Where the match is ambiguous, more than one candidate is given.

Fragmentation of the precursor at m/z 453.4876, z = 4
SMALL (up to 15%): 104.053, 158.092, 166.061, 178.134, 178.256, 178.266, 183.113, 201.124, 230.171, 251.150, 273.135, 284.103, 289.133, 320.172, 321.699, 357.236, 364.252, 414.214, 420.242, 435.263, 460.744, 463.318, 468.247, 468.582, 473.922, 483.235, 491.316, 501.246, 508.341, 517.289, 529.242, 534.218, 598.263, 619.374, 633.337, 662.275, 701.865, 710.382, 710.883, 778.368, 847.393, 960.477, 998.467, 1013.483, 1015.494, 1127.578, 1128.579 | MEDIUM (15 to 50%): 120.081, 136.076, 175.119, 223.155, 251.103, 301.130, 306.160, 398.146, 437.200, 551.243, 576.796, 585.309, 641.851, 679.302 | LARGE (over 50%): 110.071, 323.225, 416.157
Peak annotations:
mz,ion
110.071,imm. H
416.157,internal DYH
175.119,y1
306.160,y2
551.243,y4
437.200,y3
136.076,imm. Y
679.302,y5
662.275,y5-NH3
960.477,y8-H2O
529.242,internal DYHI
104.053,imm. M
289.133,y2-NH3
501.246,internal YHIS
778.368,y6
158.092,y1-NH3
534.218,y4-NH3
517.289,b6^2
414.214,internal YHI
847.393,y7-H2O
Candidate: (tmtpro)-LDYHISVQNMMR
Confidence: 0.99
Modifications: a TMTpro tag on the N-terminus | Mass error: +1.2 ppm | Cleavages seen: 6 of 11 | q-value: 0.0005 | From protein: ATP synthase peripheral stalk subunit b, mitochondrial (Atp5pb, Q9CQQ7) | Location: 197-208 | Residues whose order the peaks leave open: L1-S6

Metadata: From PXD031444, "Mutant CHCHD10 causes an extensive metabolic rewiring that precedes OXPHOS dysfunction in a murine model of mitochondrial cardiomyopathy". This sample is of Mus musculus origin. Sample details: material: heart. The digest was prepared with trypsin. Instrument: Orbitrap Fusion Lumos; fragmentation: HCD.